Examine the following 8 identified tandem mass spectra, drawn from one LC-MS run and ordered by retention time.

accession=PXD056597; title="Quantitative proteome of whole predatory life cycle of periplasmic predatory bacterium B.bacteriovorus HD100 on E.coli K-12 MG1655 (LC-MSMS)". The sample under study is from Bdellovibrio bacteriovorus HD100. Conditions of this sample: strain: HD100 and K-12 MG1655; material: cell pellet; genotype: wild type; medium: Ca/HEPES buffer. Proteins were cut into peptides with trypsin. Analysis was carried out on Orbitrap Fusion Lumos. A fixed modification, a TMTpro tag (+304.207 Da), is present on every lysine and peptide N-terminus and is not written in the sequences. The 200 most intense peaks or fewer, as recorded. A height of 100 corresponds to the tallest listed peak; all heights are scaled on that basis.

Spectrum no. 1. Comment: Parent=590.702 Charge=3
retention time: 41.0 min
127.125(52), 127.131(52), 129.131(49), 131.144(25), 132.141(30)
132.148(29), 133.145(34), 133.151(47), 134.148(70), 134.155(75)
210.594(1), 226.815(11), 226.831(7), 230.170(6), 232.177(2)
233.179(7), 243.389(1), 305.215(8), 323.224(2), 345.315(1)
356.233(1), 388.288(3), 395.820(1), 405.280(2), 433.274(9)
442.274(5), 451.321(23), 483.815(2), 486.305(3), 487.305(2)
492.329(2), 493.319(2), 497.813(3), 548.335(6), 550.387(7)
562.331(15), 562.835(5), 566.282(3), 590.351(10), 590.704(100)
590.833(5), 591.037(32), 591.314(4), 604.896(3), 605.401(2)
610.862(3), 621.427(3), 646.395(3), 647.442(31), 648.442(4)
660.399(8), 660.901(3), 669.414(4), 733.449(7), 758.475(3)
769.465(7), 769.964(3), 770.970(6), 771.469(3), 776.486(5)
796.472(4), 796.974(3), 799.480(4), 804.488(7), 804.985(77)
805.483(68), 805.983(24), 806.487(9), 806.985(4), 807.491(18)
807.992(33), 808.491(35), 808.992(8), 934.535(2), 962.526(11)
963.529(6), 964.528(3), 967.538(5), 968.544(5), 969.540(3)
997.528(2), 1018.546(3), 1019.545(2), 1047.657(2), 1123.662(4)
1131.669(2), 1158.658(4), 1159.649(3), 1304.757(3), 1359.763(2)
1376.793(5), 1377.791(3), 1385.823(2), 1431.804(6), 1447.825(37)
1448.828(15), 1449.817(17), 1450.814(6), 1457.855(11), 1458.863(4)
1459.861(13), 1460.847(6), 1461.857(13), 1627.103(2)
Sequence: QEKEPVK
Estimated confidence: very high
Also possible: -
Peak identities:
y1	451.321
y2	550.387
y3	647.442
y4	776.486
y5^2	604.896
y6^2	669.414
b1	433.274
b3^2	497.813
b4	1123.662
b4^2	562.331
b5^2	610.862
b6^2	660.399
y4-18	758.475
a1	405.280
prec^3	590.704
intact tag	305.215
reporter ion	127.125
reporter ion	127.131
reporter ion	129.131
reporter ion	131.144
reporter ion	132.141
reporter ion	132.148
reporter ion	133.145
reporter ion	133.151
reporter ion	134.148
reporter ion	134.155
b4^2 M+1	562.835
prec^3 M+1	591.037
y5^2 M+1	605.401
y3 M+1	648.442
b6^2 M+1	660.901

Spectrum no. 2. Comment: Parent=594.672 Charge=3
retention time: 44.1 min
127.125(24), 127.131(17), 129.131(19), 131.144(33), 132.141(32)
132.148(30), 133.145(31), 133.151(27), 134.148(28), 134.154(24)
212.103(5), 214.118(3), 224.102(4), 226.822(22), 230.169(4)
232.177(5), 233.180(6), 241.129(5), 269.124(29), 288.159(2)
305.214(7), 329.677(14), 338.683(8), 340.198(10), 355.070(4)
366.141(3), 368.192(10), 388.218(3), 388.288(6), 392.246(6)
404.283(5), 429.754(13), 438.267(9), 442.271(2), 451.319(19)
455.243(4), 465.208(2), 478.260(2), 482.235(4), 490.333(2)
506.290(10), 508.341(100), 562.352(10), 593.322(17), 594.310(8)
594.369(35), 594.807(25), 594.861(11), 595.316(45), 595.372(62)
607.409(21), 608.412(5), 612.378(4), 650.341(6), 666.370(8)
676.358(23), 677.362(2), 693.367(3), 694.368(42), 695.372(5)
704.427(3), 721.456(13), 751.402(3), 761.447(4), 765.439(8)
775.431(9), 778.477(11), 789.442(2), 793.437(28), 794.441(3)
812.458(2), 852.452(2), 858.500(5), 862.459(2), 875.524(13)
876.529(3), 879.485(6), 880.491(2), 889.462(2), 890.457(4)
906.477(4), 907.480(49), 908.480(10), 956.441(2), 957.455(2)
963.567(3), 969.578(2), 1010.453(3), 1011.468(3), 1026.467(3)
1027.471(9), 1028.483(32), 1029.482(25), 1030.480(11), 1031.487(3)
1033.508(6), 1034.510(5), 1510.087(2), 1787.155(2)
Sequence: SNSTVNPGNVGK
Estimated confidence: very high
Also possible: -
Peak identities:
y1	451.319
y2	508.341
y3	607.409
y4	721.456
y5	778.477
y6	875.524
y6^2	438.267
b1	392.246
b2	506.290
b4	694.368
b5	793.437
b6	907.480
y2-18	490.333
y4-17	704.427
y5-17	761.447
y6-17	858.500
y6-17^2	429.754
b4-18	676.358
b5-18	775.431
b6-18	889.462
b6-17	890.457
a4	666.370
a5	765.439
a6	879.485
int. NP	212.103
int. VN	214.118
int. NPG	269.124
int. VNPG	368.192
intact tag	305.214
reporter ion	127.125
reporter ion	127.131
reporter ion	129.131
reporter ion	131.144
reporter ion	132.141
reporter ion	132.148
reporter ion	133.145
reporter ion	133.151
reporter ion	134.148
reporter ion	134.154
y3 M+1	608.412
b4-18 M+1	677.362
b4 M+1	695.372
b5 M+1	794.441
y6 M+1	876.529
a6 M+1	880.491
b6 M+1	908.480

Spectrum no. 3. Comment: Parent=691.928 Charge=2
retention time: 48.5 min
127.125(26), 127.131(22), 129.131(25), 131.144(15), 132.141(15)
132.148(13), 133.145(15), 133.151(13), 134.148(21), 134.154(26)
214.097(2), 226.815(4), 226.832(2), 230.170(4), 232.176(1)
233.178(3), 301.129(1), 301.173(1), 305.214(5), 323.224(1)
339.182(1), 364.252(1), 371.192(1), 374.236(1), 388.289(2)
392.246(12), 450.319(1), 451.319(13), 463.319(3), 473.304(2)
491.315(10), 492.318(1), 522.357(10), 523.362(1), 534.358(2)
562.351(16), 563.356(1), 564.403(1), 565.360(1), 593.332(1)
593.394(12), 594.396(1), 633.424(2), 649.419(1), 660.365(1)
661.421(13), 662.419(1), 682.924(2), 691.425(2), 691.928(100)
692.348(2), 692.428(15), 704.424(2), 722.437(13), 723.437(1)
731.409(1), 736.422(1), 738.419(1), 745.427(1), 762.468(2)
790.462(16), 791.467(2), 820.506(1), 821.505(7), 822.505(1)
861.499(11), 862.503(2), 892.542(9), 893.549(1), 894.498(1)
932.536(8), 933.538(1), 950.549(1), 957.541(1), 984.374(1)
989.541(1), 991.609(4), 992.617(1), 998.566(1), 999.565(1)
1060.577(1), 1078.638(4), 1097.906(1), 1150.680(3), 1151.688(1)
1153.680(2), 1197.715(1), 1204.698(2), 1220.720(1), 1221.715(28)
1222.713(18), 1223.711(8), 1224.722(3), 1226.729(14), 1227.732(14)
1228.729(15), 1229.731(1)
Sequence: SVAVEAAK
Estimated confidence: very high
Also possible: -
Peak identities:
y1	451.319
y2	522.357
y3	593.394
y4	722.437
y5	821.505
y6	892.542
y7	991.609
b1	392.246
b2	491.315
b3	562.351
b4	661.421
b5	790.462
b6	861.499
b7	932.536
y4-18	704.424
b2-18	473.304
a1	364.252
a2	463.319
a3	534.358
a4	633.424
a5	762.468
prec-18^2	682.924
prec^2	691.928
int. AVEA	371.192
intact tag	305.214
reporter ion	127.125
reporter ion	127.131
reporter ion	129.131
reporter ion	131.144
reporter ion	132.141
reporter ion	132.148
reporter ion	133.145
reporter ion	133.151
reporter ion	134.148
reporter ion	134.154
b2 M+1	492.318
y2 M+1	523.362
b3 M+1	563.356
y3 M+1	594.396
b4 M+1	662.419
prec^2 M+1	692.428
y4 M+1	723.437
b5 M+1	791.467
y5 M+1	822.505
b6 M+1	862.503
y6 M+1	893.549
b7 M+1	933.538
y7 M+1	992.617

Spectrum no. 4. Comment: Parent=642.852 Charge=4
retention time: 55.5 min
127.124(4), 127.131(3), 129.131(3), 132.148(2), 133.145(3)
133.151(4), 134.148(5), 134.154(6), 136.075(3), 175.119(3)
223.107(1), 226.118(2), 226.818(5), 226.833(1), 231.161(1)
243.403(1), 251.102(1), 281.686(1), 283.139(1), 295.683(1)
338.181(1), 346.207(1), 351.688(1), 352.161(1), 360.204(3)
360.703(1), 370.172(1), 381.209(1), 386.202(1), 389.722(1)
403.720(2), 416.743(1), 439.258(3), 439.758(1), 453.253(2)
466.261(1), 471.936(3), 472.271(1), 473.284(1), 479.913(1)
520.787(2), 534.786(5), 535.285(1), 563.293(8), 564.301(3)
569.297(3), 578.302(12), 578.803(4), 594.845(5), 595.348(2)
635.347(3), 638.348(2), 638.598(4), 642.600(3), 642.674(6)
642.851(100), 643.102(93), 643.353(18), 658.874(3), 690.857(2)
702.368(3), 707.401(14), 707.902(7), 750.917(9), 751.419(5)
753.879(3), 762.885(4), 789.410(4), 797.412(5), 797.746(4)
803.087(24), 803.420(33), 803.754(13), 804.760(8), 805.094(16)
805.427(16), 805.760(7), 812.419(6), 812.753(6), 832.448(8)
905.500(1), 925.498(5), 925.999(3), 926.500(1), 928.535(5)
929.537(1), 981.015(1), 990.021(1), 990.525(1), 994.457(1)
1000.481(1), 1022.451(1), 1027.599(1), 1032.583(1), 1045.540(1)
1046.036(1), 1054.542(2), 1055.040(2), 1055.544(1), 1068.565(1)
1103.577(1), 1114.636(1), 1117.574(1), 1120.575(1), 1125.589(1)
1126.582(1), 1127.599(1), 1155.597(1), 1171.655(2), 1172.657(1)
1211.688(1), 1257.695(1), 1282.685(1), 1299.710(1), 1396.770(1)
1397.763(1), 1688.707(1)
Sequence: REESVYSPQGSVLLRPQYR
Estimated confidence: very high
Also possible: -
Peak identities:
y1	175.119
y2	338.181
y4	563.293
y6^2	416.743
y7^2	473.284
y10^2	594.845
y11^2	658.874
y12^2	707.401
y12^3	471.936
y13^2	750.917
y14^2	832.448
y17^2	990.021
y18^2	1054.542
b1^2	231.161
b2^2	295.683
b3^2	360.204
b4^2	403.720
b5	905.500
b5^2	453.253
b6	1068.565
b6^2	534.786
b7	1155.597
b7^2	578.302
b9^2	690.857
b11^2	762.885
b12^2	812.419
b14^2	925.498
y7-17	928.535
y8-17	1027.599
y9-17	1114.636
y10-17	1171.655
y11-17	1299.710
y12-17	1396.770
y17-18^2	981.015
y18-18^2	1045.540
b3-17	702.368
b3-17^2	351.688
b4-17	789.410
b7-18^2	569.297
b11-18^2	753.879
a7	1127.599
prec-18^4	638.348
prec-17^4	638.598
prec^4	642.851
int. YS-28	223.107
int. PQ	226.118
int. YS	251.102
int. PQG	283.139
int. SPQG	370.172
imm(Y)	136.075
reporter ion	127.124
reporter ion	127.131
reporter ion	129.131
reporter ion	132.148
reporter ion	133.145
reporter ion	133.151
reporter ion	134.148
reporter ion	134.154
b3^2 M+1	360.703
y12^3 M+1	472.271
b6^2 M+1	535.285
y4 M+1	564.301
b7^2 M+1	578.803
y10^2 M+1	595.348
prec^4 M+1	643.102
prec^4 M+2	643.353
y12^2 M+1	707.902
y13^2 M+1	751.419
b14^2 M+1	925.999
b14^2 M+2	926.500
y7-17 M+1	929.537
y17^2 M+1	990.525
y18-18^2 M+1	1046.036
y18^2 M+1	1055.040
y18^2 M+2	1055.544
y10-17 M+1	1172.657
y12-17 M+1	1397.763

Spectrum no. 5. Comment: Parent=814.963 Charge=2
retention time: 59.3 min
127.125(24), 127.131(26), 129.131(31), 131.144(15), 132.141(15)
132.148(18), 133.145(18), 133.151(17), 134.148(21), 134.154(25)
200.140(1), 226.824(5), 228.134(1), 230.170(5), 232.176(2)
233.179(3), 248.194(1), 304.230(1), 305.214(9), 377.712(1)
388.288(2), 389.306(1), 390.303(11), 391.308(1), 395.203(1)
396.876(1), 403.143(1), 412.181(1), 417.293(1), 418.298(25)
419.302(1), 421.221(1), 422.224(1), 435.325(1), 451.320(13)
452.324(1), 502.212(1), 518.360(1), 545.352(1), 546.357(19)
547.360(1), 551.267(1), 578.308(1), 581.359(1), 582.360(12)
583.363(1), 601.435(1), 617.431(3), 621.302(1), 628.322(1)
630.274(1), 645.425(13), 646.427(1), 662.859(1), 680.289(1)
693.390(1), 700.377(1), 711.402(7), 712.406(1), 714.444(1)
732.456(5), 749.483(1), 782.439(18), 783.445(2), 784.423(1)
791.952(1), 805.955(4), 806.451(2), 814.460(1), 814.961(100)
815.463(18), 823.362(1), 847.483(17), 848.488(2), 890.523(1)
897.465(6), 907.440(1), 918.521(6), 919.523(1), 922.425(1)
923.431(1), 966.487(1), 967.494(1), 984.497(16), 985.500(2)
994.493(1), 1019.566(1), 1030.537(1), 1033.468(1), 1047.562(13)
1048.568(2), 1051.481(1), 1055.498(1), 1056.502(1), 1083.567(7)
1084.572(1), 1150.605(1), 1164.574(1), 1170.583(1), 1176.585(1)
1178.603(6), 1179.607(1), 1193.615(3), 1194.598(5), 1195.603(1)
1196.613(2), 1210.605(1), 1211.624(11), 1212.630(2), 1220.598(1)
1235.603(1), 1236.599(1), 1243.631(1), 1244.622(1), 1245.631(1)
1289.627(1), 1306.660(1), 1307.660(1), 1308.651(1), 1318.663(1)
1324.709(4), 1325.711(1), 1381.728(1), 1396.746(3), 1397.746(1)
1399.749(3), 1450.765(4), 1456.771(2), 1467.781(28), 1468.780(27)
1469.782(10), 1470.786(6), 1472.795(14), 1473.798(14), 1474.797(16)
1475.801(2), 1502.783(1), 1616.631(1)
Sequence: IQVSDAEMK
Estimated confidence: very high
Also possible: -
Peak identities:
y1	451.320
y2	582.360
y3	711.402
y4	782.439
y5	897.465
y6	984.497
y7	1083.567
y8	1211.624
b1	418.298
b2	546.357
b3	645.425
b4	732.456
b5	847.483
b6	918.521
b7	1047.562
b8	1178.603
y3-18	693.390
y6-18	966.487
y8-18	1193.615
y8-17	1194.598
b4-18	714.444
b7-17	1030.537
a1	390.303
a2	518.360
a3	617.431
a6	890.523
a7	1019.566
a8	1150.605
prec-18^2	805.955
prec^2	814.961
int. QV-28	200.140
int. QV	228.134
int. SDAE	403.143
intact tag	305.214
reporter ion	127.125
reporter ion	127.131
reporter ion	129.131
reporter ion	131.144
reporter ion	132.141
reporter ion	132.148
reporter ion	133.145
reporter ion	133.151
reporter ion	134.148
reporter ion	134.154
a1 M+1	391.308
b1 M+1	419.302
y1 M+1	452.324
b2 M+1	547.360
y2 M+1	583.363
b3 M+1	646.427
y3 M+1	712.406
y4 M+1	783.445
prec-18^2 M+1	806.451
prec^2 M+1	815.463
b5 M+1	848.488
b6 M+1	919.523
y6-18 M+1	967.494
y6 M+1	985.500
b7 M+1	1048.568
y7 M+1	1084.572
b8 M+1	1179.607
y8-17 M+1	1195.603
y8-17 M+2	1196.613
y8 M+1	1212.630

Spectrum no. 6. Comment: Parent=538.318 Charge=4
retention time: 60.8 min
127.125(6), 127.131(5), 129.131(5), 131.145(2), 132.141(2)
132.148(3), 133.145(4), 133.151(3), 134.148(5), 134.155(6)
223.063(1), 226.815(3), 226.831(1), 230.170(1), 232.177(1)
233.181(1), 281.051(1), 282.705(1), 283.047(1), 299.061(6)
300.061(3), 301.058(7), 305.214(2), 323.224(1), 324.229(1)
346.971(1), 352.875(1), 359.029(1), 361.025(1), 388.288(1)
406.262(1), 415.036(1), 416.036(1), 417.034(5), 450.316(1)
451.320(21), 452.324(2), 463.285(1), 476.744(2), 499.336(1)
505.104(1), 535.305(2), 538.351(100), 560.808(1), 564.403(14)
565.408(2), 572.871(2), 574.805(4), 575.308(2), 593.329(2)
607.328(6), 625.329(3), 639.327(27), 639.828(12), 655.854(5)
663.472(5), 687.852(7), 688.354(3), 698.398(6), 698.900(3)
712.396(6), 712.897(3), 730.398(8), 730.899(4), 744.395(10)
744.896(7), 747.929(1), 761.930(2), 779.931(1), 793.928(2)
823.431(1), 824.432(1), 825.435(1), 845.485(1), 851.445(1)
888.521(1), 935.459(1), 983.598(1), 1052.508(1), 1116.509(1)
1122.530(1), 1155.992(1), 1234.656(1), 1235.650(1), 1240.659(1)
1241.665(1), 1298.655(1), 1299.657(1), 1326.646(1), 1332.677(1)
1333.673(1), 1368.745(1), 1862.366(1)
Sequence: TGAM[Oxidation]DRPVEPIVIK
Estimated confidence: very high
Also possible: -
Peak identities:
y1	451.320
y2	564.403
y2^2	282.705
y3	663.472
b1	406.262
b2	463.285
b6^2	476.744
b8^2	574.805
b9^2	639.327
b10^2	687.852
b11^2	744.395
b12^2	793.928
b6-17	935.459
intact tag	305.214
reporter ion	127.125
reporter ion	127.131
reporter ion	129.131
reporter ion	131.145
reporter ion	132.141
reporter ion	132.148
reporter ion	133.145
reporter ion	133.151
reporter ion	134.148
reporter ion	134.155
y1 M+1	452.324
y2 M+1	565.408
b8^2 M+1	575.308
b9^2 M+1	639.828
b10^2 M+1	688.354
b11^2 M+1	744.896

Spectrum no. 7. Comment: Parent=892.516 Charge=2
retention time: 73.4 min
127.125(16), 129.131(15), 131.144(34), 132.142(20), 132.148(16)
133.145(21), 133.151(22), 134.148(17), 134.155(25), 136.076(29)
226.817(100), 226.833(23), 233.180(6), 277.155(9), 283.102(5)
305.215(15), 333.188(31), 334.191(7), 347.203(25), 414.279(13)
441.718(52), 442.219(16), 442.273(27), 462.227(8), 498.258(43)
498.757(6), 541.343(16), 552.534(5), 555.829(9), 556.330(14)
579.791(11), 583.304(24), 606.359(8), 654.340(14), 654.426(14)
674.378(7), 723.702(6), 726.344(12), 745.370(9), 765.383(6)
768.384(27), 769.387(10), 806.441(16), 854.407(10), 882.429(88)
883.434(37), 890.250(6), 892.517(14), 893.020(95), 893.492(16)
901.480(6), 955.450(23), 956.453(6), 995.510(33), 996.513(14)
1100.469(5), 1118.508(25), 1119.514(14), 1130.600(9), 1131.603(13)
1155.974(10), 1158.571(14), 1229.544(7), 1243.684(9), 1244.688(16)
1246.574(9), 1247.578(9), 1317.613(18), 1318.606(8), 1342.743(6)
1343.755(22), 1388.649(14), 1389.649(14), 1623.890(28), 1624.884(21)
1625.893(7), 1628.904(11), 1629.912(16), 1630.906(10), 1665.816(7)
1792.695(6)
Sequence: HVIVVEEIIDTGR
Estimated confidence: high
Also possible: -
Peak identities:
y3	333.188
y6	674.378
y10	1130.600
y11	1243.684
y12	1342.743
b1	442.273
b2	541.343
b3	654.426
b7^2	555.829
a1	414.279
prec^2	892.517
intact tag	305.215
reporter ion	127.125
reporter ion	129.131
reporter ion	131.144
reporter ion	132.142
reporter ion	132.148
reporter ion	133.145
reporter ion	133.151
reporter ion	134.148
reporter ion	134.155
y3 M+1	334.191

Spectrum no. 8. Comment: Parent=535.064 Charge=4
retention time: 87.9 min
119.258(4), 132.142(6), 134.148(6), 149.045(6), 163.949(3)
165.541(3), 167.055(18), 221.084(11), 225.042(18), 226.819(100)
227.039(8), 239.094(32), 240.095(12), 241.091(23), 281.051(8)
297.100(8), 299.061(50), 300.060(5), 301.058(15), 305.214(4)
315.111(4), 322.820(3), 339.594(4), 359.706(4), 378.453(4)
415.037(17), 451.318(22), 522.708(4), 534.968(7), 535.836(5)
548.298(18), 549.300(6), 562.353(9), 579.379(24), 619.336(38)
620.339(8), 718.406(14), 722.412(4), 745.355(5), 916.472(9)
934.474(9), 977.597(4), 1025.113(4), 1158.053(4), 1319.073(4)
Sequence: AGDAVESIILDGIQK
Estimated confidence: very high
Also possible: -
Peak identities:
y1	451.318
y2	579.379
y6	977.597
b3	548.298
b4	619.336
b5	718.406
b7	934.474
y2-17	562.353
b7-18	916.472
intact tag	305.214
reporter ion	132.142
reporter ion	134.148
b3 M+1	549.300
b4 M+1	620.339